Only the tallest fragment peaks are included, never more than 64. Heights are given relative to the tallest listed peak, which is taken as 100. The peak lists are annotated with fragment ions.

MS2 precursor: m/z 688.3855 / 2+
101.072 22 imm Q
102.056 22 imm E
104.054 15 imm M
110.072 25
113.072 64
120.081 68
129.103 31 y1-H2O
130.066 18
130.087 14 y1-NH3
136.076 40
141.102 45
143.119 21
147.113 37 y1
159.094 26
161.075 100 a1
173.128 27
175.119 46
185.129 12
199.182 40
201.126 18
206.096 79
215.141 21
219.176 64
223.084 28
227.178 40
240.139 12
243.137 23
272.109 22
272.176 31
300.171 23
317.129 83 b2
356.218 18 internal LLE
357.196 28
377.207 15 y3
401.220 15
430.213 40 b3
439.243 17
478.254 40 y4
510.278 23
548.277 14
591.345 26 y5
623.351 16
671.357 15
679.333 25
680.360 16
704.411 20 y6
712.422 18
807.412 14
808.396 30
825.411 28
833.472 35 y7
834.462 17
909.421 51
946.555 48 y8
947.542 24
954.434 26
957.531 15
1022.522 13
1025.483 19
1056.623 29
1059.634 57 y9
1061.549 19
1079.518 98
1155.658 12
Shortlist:
* (+57.02)-MQLLEIITTEK, probability 0.65
* M(+57.02)QLLEIITTEK, probability 0.05
* another sequence or form, probability 0.30

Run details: The biological source of the sample is Homo sapiens. Experimental condition: material: kidney biopsy, formalin-fixed paraffin-embedded; clinical group: focal segmental glomerulosclerosis (children). The proteins underwent trypsin digestion. The fragmentation method was HCD, and the measurements were made on Q Exactive HF.